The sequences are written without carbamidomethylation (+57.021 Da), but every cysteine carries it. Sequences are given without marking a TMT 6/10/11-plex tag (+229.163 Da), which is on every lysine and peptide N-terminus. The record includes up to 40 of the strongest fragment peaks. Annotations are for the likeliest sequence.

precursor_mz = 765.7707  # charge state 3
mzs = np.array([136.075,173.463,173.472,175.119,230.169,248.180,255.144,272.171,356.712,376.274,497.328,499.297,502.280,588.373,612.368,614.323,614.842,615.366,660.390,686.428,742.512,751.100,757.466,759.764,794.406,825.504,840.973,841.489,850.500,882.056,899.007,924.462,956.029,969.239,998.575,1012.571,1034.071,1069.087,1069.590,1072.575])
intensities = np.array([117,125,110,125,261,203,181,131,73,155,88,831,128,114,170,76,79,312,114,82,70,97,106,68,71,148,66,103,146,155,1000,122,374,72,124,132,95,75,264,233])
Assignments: y1 at 175.119; cleaved tag at 230.169; y2-NH3 at 255.144; y2 at 272.171; y4 at 499.297; b4 at 502.280; b10^2+ at 612.368; y5 at 614.323; y10^2+ at 614.842; b5 at 615.366; parent-H2O^3+ at 759.764; b7 at 825.504; y14^2+ at 840.973; b14^2+ at 841.489; b15^2+ at 899.007; b16^2+ at 956.029; b17^2+ at 1012.571; y9 at 1072.575
ID: GGSALPLIERPITFN[Deamidated]NIPR
Estimated probability: 0.98
Lower-ranked matches: none found
Mods: deamidation on N15
Calculated monoisotopic mass: 2294.2950 Da
Explained intensity: 63%
Cleavages seen: 10 of 18
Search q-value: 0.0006
Protein match: Mitochondrial ribosomal protein l7-like protein (CTHT_0062090, G0SE17)
Neutral mass: 2294.290 Da
Residues the ladder does not order: G1-A4, P6-L7, I8-E9, P11-F14

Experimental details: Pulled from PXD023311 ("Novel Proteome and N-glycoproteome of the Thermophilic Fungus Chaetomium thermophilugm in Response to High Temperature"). Material from Thermochaetoides thermophila was analysed. Conditions of this sample: strain: CGMCC 3.17990; material: mycelium; medium: CCM medium; time: 3 days growth; temperature: 30, 50 and 55 °C mixed in one TMT set; fraction: 18. Proteins were cut into peptides with trypsin. Measured on Q Exactive Plus (HCD).